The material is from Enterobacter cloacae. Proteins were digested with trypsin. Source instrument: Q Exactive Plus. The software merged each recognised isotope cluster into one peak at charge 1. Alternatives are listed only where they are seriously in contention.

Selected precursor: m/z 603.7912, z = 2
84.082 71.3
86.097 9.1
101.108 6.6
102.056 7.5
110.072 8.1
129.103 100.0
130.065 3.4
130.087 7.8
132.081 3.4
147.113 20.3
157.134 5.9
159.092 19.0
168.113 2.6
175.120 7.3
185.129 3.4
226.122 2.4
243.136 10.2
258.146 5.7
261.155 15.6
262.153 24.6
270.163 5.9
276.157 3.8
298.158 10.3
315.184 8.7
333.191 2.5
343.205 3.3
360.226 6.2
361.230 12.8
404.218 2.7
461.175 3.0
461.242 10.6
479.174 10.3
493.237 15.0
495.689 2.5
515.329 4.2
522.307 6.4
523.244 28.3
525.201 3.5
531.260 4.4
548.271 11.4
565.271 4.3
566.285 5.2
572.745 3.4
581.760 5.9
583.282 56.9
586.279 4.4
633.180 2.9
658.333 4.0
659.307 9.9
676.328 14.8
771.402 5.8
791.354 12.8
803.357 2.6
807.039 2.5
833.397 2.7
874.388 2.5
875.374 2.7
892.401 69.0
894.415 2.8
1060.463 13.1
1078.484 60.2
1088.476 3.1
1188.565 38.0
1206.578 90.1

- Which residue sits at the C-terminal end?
  Lysine [K].

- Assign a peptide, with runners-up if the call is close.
  * KWTDQSGQEK [99%]

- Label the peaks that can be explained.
  immonium K-NH3 84.082, a1 101.108, immonium E 102.056, y1-H2O 129.103, y1-NH3 130.087, y1 147.113, immonium W 159.092, y2-H2O 258.146, y2 276.157, b2-NH3 298.158, b2 315.184, y3 404.218, y4 461.242, b4 531.260, y5 548.271, b5 659.307, y6 676.328, y7 791.354, b7 803.357, y8-H2O 874.388, y8-NH3 875.374, y8 892.401, b9 1060.463, y9 1078.484, prec 1206.578

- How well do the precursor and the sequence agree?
  m/z (calc) = 603.7911; error = +0.2 ppm.

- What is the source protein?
  Single-stranded DNA-binding protein (ssb1, A0A0M2G5C2), residues 88 to 97.

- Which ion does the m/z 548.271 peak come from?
  At m/z 548.271: y5, corresponding to the last 5 residues (SGQEK), charge 1+.